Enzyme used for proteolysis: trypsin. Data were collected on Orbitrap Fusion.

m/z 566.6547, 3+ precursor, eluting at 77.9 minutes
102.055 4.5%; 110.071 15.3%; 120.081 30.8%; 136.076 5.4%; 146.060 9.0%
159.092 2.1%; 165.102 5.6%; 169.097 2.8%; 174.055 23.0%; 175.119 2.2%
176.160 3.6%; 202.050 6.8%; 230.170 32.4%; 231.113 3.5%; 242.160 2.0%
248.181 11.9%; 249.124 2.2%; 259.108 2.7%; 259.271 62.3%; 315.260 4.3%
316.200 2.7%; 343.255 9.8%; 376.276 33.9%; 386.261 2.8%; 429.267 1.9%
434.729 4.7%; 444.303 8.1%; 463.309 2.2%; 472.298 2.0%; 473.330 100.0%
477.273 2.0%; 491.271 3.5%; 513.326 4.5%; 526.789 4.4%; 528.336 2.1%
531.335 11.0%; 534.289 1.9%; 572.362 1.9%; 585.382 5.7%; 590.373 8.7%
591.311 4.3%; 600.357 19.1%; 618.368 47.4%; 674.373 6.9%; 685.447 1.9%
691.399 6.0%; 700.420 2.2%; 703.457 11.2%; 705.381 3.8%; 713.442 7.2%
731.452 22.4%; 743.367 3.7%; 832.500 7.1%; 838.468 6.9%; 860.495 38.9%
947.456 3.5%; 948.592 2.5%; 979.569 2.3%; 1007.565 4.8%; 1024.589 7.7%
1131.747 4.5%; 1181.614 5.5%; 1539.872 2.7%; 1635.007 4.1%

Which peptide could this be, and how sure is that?
* [TMT6plex]-LTSSIEFW[Dioxidation]PK[TMT6plex] (90%)

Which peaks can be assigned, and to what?
102.055 -> immonium E, 120.081 -> immonium F, 159.092 -> immonium W, 230.170 -> intact tag, 315.260 -> a(1), 343.255 -> b(1), 376.276 -> y(1), 444.303 -> b(2), 473.330 -> y(2), 513.326 -> b(3)-H2O, 531.335 -> b(3), 590.373 -> a(4), 600.357 -> b(4)-H2O, 618.368 -> b(4), 674.373 -> y(3)-NH3, 691.399 -> y(3), 703.457 -> a(5), 713.442 -> b(5)-H2O, 731.452 -> b(5), 832.500 -> a(6), 838.468 -> y(4), 860.495 -> b(6), 979.569 -> a(7), 1007.565 -> b(7)

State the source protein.
Uncharacterized FAD-linked oxidoreductase YgaK (ygaK, Q796Y5), residues 237 to 246.

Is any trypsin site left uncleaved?
The peptide contains none.

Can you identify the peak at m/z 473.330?
m/z 473.330 is labelled y(2), which refers to the last 2 residues (PK), charge 1+.

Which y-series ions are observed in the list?
y1, y2, y3 and y4.